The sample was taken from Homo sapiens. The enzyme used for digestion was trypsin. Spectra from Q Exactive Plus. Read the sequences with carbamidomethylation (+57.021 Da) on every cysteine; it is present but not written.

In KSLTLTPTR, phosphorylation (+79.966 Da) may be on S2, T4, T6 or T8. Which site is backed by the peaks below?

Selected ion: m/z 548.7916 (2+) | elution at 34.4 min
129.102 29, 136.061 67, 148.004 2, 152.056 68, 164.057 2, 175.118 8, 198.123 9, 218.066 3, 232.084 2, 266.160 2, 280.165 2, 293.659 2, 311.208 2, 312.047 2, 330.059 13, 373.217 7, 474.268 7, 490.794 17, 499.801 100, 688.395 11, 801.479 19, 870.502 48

S2 accounts for y6 at 688.395 and y7 at 801.479, which T4 cannot do. S2 accounts for y4 at 474.268, y6 at 688.395 and y7 at 801.479, which T6 cannot do. y4 at 474.268, y6 at 688.395 and y7 at 801.479: consistent with S2, not with T8. The site is S2, and the peptide is written KS[Phospho]LTLTPTR.

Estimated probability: 0.99
Ion assignments: y1 = 175.118, b2-H3PO4 = 198.123, b3-H3PO4 = 311.208, y3 = 373.217, y4 = 474.268, prec-H3PO4 2+ = 499.801, y6 = 688.395, y7 = 801.479, y8-H3PO4 = 870.502